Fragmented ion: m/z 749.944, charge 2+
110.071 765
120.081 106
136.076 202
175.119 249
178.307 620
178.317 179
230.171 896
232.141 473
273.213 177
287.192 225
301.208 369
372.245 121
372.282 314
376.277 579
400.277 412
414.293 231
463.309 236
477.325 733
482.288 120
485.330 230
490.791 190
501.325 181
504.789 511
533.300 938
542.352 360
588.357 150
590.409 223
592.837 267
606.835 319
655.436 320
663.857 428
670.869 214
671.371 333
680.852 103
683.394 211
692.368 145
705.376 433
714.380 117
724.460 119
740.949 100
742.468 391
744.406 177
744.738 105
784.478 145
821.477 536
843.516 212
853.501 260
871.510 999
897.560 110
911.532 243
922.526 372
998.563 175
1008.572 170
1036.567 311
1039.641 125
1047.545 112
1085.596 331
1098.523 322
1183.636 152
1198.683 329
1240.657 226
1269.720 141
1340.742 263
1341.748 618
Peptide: (+229.16)-ALSSPVLAAVGER (strong, 90%)
Modified residues: a TMT 6/10/11-plex tag on the N-terminus
Chemical formula: C63[13C]4H116N17[15N]O20
Monoisotopic mass: 1497.8718 Da
Matched intensity: 19%
Bond coverage: 8 of 12
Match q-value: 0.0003
Precursor neutral mass: 1497.873 Da
Stretches of unproven order: P5-V6, V10-E12
What each peak is: 175.12 (y1), 230.17 (intact tag), 273.21 (a1), 301.21 (b1), 414.29 (b2), 501.33 (b3), 588.36 (b4), 784.48 (b6), 897.56 (b7), 911.53 (y9), 998.56 (y10), 1039.64 (b9), 1085.60 (y11), 1198.68 (y12)

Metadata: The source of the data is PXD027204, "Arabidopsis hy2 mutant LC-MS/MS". organism=Arabidopsis thaliana. Digest: trypsin. Note that the data were acquired on Orbitrap Fusion Lumos with HCD fragmentation.